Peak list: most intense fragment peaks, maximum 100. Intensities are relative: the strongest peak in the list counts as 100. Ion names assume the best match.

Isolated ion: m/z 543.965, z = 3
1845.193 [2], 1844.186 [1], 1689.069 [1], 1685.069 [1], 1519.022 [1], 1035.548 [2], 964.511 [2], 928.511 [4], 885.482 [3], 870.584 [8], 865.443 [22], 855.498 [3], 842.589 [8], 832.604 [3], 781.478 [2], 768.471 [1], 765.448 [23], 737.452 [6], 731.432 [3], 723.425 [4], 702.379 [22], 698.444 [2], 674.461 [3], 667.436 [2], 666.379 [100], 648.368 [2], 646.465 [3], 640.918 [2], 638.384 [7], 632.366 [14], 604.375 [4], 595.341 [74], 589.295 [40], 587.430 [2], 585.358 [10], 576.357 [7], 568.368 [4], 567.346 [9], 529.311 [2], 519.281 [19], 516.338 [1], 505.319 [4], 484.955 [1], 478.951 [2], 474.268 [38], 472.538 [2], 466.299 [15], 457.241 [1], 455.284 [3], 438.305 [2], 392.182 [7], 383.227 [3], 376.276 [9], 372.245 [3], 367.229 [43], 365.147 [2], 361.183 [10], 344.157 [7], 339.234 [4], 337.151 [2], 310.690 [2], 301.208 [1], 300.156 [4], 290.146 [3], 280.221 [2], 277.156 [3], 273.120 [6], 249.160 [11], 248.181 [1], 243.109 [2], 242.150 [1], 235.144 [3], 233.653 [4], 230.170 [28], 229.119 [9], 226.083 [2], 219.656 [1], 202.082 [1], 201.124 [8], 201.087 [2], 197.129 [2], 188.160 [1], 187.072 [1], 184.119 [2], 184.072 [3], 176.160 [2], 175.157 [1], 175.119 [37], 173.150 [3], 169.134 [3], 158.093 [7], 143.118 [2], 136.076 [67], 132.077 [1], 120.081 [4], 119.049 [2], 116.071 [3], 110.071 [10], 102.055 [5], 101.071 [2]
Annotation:
  175.119 y1 +R
  290.146 y2 +D
  361.183 y3 +A
  474.268 y4 +I
  589.295 y5 +D
  702.379 y6 +I
  865.443 y7 +Y
  964.511 y8 +V
  1035.548 y9 +A
  367.229 b1 +(tmt)-H
  184.119 b1^2
  466.299 b2 +V
  233.653 b2^2
  595.341 b3 +E
  666.379 b4 +A
  765.448 b5 +V
  383.227 b5^2
  928.511 b6 +Y
  158.093 y1-17
  273.120 y2-17
  344.157 y3-17
  457.241 y4-17
  648.368 b4-18
  339.234 a1
  438.305 a2
  567.346 a3
  638.384 a4
  737.452 a5
  187.072 AD internal
  201.087 EA internal
  201.124 VE-28 internal
  229.119 VE internal
  249.160 YI-28 internal
  277.156 YI internal
  300.156 VEA internal
  392.182 YID internal
  102.055 immonium E
  110.071 immonium H
  136.076 immonium Y
  230.170 cleaved tag
Leading candidate: (tmt)-HVEAVYIDIADR
Estimated confidence: very high, 99%
Intensity explained: 77% | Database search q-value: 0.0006 | Protein: Phosphatidylinositol transfer protein alpha isoform (PITPNA, Q00169) | Taxon: Homo sapiens | Measured neutral mass: 1628.873 Da | Order not shown by the fragments: none

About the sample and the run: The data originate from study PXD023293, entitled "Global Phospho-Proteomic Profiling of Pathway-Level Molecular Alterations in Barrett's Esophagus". organism=Homo sapiens. Experimental condition: material: esophageal biopsy; multiplexed: Barrett's esophagus, paired adjacent normal and non-Barrett's control biopsies. Digestion of the proteins employed trypsin. Acquisition was done on Q Exactive HF-X. Charge deconvolution was applied to those fragments whose charge was readable.